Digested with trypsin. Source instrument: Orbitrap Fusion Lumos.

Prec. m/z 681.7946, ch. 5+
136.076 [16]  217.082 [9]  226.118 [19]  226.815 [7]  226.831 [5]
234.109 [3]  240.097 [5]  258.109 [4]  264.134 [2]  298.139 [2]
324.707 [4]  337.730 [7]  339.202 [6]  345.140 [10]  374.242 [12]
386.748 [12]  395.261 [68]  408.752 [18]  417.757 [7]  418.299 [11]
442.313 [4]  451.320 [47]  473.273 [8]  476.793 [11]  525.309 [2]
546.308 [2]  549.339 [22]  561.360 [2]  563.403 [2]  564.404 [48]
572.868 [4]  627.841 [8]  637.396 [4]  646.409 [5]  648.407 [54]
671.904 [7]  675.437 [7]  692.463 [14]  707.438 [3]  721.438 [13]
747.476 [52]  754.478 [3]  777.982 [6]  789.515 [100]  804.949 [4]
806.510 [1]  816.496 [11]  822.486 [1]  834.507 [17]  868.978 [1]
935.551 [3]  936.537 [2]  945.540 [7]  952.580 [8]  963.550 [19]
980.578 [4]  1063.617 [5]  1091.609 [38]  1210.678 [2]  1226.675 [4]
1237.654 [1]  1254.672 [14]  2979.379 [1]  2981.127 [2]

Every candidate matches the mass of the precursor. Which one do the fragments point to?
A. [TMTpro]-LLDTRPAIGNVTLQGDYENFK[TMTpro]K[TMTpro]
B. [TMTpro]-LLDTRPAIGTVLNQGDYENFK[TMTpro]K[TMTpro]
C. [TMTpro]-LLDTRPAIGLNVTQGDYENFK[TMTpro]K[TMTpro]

B, namely [TMTpro]-LLDTRPAIGTVLNQGDYENFK[TMTpro]K[TMTpro].

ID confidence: 99%
Assignments: y1 451.32 | imm(Y) 136.08 | b11²⁺ 721.44 | b1 418.30 | b10²⁺ 671.90 | b12²⁺ 777.98 | b3 646.41 | y8²⁺ 804.95 | y4²⁺ 572.87 | y5²⁺ 637.40 | y2²⁺ 442.31 | y9²⁺ 868.98
Likely co-fragmented peptide: [TMTpro]-LMVVSEQYPQLK[TMTpro], 3+, precursor 681.73. Ions: b2 549.34 | y2 564.40 | b3 648.41 | y3 692.46 | b4 747.48 | y4 789.52 | b5 834.51 | y5 952.58 | b6 963.55 | b7 1091.61 | b8 1254.67